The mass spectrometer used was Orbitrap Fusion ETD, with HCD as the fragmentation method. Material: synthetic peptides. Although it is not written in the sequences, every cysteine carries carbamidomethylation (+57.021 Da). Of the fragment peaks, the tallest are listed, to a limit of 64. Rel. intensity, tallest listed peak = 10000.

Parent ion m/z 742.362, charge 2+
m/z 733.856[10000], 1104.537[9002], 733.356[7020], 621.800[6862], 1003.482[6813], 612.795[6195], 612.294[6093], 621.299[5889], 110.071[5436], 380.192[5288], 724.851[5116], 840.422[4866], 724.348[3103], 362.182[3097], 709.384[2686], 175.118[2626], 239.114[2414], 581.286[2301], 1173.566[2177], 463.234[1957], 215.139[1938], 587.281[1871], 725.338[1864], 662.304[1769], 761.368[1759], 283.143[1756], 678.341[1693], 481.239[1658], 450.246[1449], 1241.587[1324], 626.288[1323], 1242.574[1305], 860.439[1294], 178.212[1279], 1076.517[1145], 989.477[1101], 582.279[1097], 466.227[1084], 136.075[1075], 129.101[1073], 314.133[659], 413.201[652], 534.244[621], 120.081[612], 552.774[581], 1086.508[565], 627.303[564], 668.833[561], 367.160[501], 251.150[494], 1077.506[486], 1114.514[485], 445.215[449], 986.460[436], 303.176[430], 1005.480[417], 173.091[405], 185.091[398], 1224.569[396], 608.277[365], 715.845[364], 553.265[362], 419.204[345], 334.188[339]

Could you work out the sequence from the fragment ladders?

A neutral mass of 1482.709 Da follows from the precursor at m/z 742.362 with charge 2+.

y ions: C-terminus first, starting mass water plus a proton (19.018):
y1 175.118: +156.100 = R
y2 303.176: +128.058 = Q
y3 450.246: +147.070 = F
y4 581.286: +131.040 = M
y5 709.384: +128.098 = K
y6 840.422: +131.038 = M
y7 1003.482: +163.060 = Y
y8 1104.537: +101.055 = T
y9 1241.587: +137.050 = H
Last y -> MH+ (whole peptide): 242.13 = a gap that fits E + L/I, or K + N (order open)

Reading from the N-terminal end, the b series starts at a proton (1.007):
b 380.192: +379.185 = a gap of unknown composition
b 481.239: +101.047 = T

So far the sequence reads [242.13]HTYMKMFQR, with masses in place of the unread parts.

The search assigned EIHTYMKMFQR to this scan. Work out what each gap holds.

242.13 Da is EI, whose residues add up to 242.127.
The whole peptide comes to 1482.711 Da, against 1482.709 measured.

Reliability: 99%
Marked peaks:
- 733.86: parent-NH3++
- 1104.54: y8
- 733.36: parent-H2O++
- 621.80: y9++ 13C
- 1003.48: y7
- 612.80: y9-NH3++
- 612.29: y9-H2O++
- 621.30: y9++
- 110.07: imm. H
- 380.19: b3
- 840.42: y6
- 362.18: b3-H2O
- 709.38: y5
- 175.12: y1
- 239.11: int(HT)
- 581.29: y4
- 463.23: b4-H2O
- 215.14: a2
- 481.24: b4
- 450.25: y3
- 1241.59: y9
- 626.29: b5-H2O
- 1242.57: y9 13C
- 582.28: b9-H2O++
- 136.08: imm. Y
- 120.08: imm. F
- 552.77: y8++
- 1086.51: y8-H2O
- 627.30: b5-H2O 13C
- 668.83: y10-H2O++
- 251.15: int(IH)
- 986.46: y7-NH3
- 303.18: y2
- 1224.57: y9-NH3